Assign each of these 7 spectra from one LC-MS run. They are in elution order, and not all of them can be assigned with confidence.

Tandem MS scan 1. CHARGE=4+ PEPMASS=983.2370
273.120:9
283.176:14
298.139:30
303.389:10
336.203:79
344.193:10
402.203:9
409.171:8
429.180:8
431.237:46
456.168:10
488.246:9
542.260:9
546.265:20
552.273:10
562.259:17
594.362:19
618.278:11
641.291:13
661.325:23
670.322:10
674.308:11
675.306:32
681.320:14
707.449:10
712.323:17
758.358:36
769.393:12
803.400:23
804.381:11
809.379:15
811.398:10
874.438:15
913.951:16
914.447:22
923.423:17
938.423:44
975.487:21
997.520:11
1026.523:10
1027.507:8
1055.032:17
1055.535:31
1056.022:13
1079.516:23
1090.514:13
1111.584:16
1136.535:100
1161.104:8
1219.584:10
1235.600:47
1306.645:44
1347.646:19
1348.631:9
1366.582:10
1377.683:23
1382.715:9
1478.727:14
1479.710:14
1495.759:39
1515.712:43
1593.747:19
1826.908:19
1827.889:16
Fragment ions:
mz,ion
431.237,y4
546.265,y5 +D
675.306,y6 +E
803.400,y7 +K
402.203,y7++
874.438,y8 +A
975.487,y9 +T
488.246,y9++
1090.514,y10 +D
674.308,y13++ +GAE
1515.712,y15 +PA
758.358,y15++
1826.908,y18 +PTL
913.951,y18++
1026.523,y20++ +PK
1055.032,y21++ +G
1111.584,y22++ +L
1161.104,y23++ +V
1382.715,y27++
1495.759,y29++ +PE
997.520,y29+++
336.203,b3 +VHV
552.273,b5 +SE
681.320,b6 +E
809.379,b8 +GA
938.423,b9 +E
618.278,b12++ +PEA
1366.582,b13 +M
804.381,b15++ +LQ
283.176,GPK internal
298.139,AEP internal
429.180,PEAM internal
670.322,PEAMLQ internal
914.447,y18++ M+1
1055.535,y21++ M+1
Best hit: VHVSEEGAEPEAMLQVLGPKPTLPAGAEDTAKEDAANR isolated at M+2
Probability correct: 0.98
Next best: nothing close
Modified residues: none | Share of listed intensity explained: 57% | Cleavages seen: 22 of 37 | Observed mass: 3928.919 Da (M+2 peak)

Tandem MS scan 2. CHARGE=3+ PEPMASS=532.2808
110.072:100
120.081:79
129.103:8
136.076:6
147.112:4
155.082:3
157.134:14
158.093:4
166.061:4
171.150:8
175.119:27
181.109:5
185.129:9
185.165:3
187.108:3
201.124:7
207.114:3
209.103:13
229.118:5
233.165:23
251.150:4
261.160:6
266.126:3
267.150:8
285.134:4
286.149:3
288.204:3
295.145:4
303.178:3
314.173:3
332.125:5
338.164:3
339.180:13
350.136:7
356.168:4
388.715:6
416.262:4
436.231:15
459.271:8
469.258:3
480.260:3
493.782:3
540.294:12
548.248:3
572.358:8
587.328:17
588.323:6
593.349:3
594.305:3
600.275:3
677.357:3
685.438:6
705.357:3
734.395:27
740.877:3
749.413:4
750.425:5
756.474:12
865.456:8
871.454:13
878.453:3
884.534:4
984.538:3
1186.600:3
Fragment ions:
mz,ion
175.119,y1 +R
303.178,y2 +Q
416.262,y3 +I
587.328,y5 +GN
734.395,y6 +F
871.454,y7 +H
436.231,y7++
984.538,y8 +I
1186.600,y10 +SD
740.877,y12++ +FF
261.160,b2 +IF
158.093,y1-NH3
286.149,y2-NH3
705.357,b6-H2O
233.165,a2
201.124,DI-CO internal
229.118,DI internal
251.150,IH internal
267.150,FF-CO internal
285.134,HF internal
295.145,FF internal
332.125,FSD-H2O internal
350.136,FSD internal
110.072,imm(H)
120.081,imm(F)
Best hit: IFFSDIHFGNIQR isolated at M+1
Probability correct: 0.99
Next best: nothing close
Modified residues: none | Share of listed intensity explained: 63% | Cleavages seen: 10 of 12 | Observed mass: 1593.821 Da (M+1 peak)

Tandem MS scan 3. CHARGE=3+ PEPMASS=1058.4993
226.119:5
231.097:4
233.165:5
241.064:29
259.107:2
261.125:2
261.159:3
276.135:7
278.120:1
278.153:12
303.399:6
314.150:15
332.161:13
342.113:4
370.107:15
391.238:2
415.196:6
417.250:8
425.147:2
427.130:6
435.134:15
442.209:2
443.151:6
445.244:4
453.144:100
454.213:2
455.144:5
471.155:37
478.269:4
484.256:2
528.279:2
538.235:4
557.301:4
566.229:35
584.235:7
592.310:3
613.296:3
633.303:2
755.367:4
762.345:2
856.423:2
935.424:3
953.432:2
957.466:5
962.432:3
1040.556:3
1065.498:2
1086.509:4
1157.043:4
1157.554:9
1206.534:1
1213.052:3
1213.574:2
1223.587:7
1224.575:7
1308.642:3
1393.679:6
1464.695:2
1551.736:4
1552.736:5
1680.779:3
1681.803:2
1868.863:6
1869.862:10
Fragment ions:
mz,ion
755.367,y6
856.423,y7 +T
957.466,y8 +T
1086.509,y9 +E
1223.587,y10 +H
1393.679,y12 +GI
276.135,y2-H2O
1206.534,y10-NH3
Best hit: C[Carbamidomethyl]PESIFQPSFLGIESSGIHETTFNSIM[Oxidation]K isolated at M+1
Probability correct: 0.40
Next best: C[Carbamidomethyl]PESIFQ[Deamidated]PSFLGIESSGIHETTFNSIM[Oxidation]K, 0.15
Observed mass: 3172.476 Da (M+1 peak)

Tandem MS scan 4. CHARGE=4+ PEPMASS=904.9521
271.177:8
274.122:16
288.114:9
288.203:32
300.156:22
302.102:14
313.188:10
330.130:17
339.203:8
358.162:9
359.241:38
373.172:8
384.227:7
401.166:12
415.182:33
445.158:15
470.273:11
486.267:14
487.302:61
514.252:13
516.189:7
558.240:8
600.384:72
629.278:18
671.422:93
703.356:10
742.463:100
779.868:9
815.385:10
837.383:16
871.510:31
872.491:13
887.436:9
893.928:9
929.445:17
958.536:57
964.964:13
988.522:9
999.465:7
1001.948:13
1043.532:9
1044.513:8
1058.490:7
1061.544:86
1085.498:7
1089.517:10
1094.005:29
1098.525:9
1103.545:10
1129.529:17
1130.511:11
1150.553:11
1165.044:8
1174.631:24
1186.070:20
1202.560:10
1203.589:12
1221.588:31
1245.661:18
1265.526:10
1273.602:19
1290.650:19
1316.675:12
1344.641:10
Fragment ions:
mz,ion
1316.675,y25++
330.130,b3 +DDV
445.158,b4 +D
558.240,b5 +L
1001.948,b19++
1058.490,b20++ +L
1094.005,b21++ +A
1129.529,b22++ +A
1186.070,b23++ +L
1085.498,b21-NH3++
Best hit: DDVDLEQVANETHGHVGADLAALC[Carbamidomethyl]SEAALQAIRK
Probability correct: 0.90
Next best: nothing close
Modified residues: carbamidomethylation on C24 | Share of listed intensity explained: 11% | Cleavages seen: 9 of 33 | Observed mass: 3615.779 Da

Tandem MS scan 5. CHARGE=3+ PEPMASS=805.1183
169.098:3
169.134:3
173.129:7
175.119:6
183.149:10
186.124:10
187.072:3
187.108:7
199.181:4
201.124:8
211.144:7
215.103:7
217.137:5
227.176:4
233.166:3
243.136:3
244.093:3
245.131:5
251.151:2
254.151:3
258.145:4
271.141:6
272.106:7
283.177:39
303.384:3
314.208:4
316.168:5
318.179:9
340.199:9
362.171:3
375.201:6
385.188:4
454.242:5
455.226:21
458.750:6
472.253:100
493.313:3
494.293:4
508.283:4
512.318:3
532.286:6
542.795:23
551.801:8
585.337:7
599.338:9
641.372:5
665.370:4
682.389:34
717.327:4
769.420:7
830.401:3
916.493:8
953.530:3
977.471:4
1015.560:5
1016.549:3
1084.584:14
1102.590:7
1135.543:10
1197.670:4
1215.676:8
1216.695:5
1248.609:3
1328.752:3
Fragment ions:
mz,ion
318.179,y3 +KGN
375.201,y4 +G
472.253,y5 +P
585.337,y6 +L
682.389,y7 +P
1084.584,y11
542.795,y11++
1197.670,y12 +L
599.338,y12++
271.141,b3 +AAQ
512.318,b5 +KL
769.420,b7 +EQ
916.493,b8 +F
458.750,b8++
1015.560,b9 +V
508.283,b9++
1102.590,b10 +S
551.801,b10++
1215.676,b11 +I
1328.752,b12 +L
455.226,y5-NH3
665.370,y7-NH3
169.098,VS-H2O internal
173.129,SI-CO internal
183.149,IP-CO internal
186.124,GK internal
187.108,VS internal
199.181,IL-CO internal
201.124,SI internal
211.144,IP internal
217.137,LM-CO internal
227.176,IL internal
243.136,LE internal
245.131,LM internal
283.177,PGK internal
314.208,SIL internal
316.168,LMA internal
340.199,PGKG internal
493.313,PLPGK internal
Best hit: AAQKLEQFVSILMASIPLPGKGN isolated at M+1
Probability correct: 0.99
Next best: nothing close
Modified residues: none | Share of listed intensity explained: 80% | Cleavages seen: 13 of 22 | Observed mass: 2412.333 Da (M+1 peak)

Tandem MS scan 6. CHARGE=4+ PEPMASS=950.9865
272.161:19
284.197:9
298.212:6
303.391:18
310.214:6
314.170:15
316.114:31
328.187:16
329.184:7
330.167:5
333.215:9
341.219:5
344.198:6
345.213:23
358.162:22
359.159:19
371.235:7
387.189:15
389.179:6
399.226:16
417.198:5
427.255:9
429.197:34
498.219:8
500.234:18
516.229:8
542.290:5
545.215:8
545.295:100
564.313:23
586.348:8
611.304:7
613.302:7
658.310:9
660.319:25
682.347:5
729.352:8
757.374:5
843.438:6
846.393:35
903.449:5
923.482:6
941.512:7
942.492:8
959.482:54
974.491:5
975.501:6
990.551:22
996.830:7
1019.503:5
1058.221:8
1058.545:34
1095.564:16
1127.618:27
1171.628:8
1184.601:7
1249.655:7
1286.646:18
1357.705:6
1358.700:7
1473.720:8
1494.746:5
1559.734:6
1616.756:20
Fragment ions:
mz,ion
345.213,y3 +TPK
586.348,y5 +LQ
990.551,y9
1127.618,y10 +H
564.313,y10++
1095.564,y19++
1494.746,y26++
996.830,y26+++
1058.221,y28+++ +AL
272.161,b3 +SLA
387.189,b4 +D
516.229,b5 +E
328.187,y3-NH3
498.219,b5-H2O
611.304,b6-H2O
682.347,b7-H2O
284.197,ALV internal
298.212,LAL internal
314.170,ELA internal
316.114,ADE internal
358.162,DEL internal
399.226,ALVD internal
427.255,ELAL internal
429.197,LADE internal
Best hit: SLADELALVDVLEDKLKGEMM[Oxidation]DLQ[Deamidated]HGSLFLQTPK
Probability correct: 0.30
Next best: SLADELALVDVLEDKLKGEM[Oxidation]MDLQ[Deamidated]HGSLFLQTPK, 0.30; SLADELALVDVLEDKLKGEM[Oxidation]MDLQHGSLFLQTPK isolated at M+1, 0.20
Observed mass: 3799.917 Da

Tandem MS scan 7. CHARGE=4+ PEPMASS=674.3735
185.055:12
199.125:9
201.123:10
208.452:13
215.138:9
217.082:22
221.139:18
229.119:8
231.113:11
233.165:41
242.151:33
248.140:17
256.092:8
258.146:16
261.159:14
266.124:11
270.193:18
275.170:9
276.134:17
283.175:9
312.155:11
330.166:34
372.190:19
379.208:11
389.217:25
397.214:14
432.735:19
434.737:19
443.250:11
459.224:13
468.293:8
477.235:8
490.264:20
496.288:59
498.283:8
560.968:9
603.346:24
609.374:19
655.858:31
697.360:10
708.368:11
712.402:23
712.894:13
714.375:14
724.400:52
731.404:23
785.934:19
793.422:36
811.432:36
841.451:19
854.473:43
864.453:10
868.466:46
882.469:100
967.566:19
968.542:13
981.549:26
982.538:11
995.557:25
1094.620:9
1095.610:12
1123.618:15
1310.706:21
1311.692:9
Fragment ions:
mz,ion
275.170,y2 +QK
389.217,y3 +N
490.264,y4 +T
603.346,y5 +L
731.404,y6 +Q
868.466,y7 +H
434.737,y7++
981.549,y8 +I
1094.620,y9 +I
1310.706,y11 +SE
655.858,y11++
712.402,y12++ +I
785.934,y13++ +F
270.193,b2 +RL
496.288,b4 +PE
609.374,b5 +I
724.400,b6 +D
811.432,b7 +S
882.469,b8 +A
995.557,b9 +L
498.283,b9++
1123.618,b10 +Q
258.146,y2-NH3
372.190,y3-NH3
714.375,y6-NH3
841.451,y14-NH3++
793.422,b7-H2O
397.214,b7-H2O++
864.453,b8-H2O
432.735,b8-H2O++
468.293,a4
854.473,a8
201.123,IS internal
215.138,LT internal
217.082,SE internal
229.119,ID internal
233.165,FI-CO internal
242.151,LQ internal
248.140,QF-CO internal
261.159,FI internal
266.124,HQ internal
276.134,QF internal
312.155,ISE-H2O internal
330.166,ISE internal
379.208,IHQ internal
443.250,ISEI internal
477.235,FISE internal
Best hit: RLPEIDSALQFISEIIHQLTNQK isolated at M+1
Probability correct: 0.90
Next best: nothing close
Modified residues: none | Share of listed intensity explained: 84% | Cleavages seen: 18 of 22 | Observed mass: 2693.465 Da (M+1 peak)

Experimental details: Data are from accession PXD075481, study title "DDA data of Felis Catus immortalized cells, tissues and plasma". Source organism: Felis catus. Recorded for this sample: material: brain tissue; health: healthy. enzyme=trypsin. Instrument = Q Exactive HF; fragmentation = HCD.